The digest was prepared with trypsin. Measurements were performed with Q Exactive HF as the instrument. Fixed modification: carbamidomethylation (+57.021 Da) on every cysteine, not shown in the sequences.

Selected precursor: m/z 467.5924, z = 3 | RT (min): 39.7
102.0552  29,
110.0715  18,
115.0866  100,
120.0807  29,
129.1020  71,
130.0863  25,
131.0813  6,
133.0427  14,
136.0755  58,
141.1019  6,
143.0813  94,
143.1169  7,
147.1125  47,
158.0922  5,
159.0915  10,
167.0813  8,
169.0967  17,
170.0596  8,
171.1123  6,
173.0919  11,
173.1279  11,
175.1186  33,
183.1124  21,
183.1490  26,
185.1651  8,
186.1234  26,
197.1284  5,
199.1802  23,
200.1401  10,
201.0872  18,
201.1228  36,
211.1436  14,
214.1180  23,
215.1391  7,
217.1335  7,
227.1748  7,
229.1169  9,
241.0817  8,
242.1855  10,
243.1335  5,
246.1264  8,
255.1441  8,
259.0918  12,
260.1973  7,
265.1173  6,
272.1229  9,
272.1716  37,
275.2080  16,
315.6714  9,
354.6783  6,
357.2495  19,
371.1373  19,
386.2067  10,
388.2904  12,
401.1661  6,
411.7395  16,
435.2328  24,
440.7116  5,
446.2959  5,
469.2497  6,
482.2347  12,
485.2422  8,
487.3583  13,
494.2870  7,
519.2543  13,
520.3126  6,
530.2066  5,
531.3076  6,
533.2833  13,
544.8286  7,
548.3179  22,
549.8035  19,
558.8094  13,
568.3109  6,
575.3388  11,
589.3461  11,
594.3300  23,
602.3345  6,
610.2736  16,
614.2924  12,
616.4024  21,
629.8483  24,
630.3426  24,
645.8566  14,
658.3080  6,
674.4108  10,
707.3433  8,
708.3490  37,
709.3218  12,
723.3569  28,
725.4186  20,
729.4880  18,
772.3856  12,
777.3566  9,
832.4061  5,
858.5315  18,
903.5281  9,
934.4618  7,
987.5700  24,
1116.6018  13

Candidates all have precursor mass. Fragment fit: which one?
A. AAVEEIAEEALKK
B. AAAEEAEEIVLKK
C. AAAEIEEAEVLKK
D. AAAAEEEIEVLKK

The answer is D. Matching b and y ions: 5 for A, 10 for B, 9 for C and 15 for D.

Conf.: firm, 99%
Annotation: 147.11 [y1], 275.21 [y2], 388.29 [y3], 487.36 [y4], 616.40 [y5], 729.49 [y6], 858.53 [y7], 987.57 [y8], 494.29 [y8²⁺], 1116.60 [y9], 558.81 [y9²⁺], 594.33 [y10²⁺], 629.85 [y11²⁺], 143.08 [b2], 214.12 [b3], 129.10 [y1-H2O], 130.09 [y1-NH3], 549.80 [y9-H2O²⁺], 115.09 [a2], 186.12 [a3], 272.12 [internal-AAE], 401.17 [internal-AAEE], 102.06 [E immonium]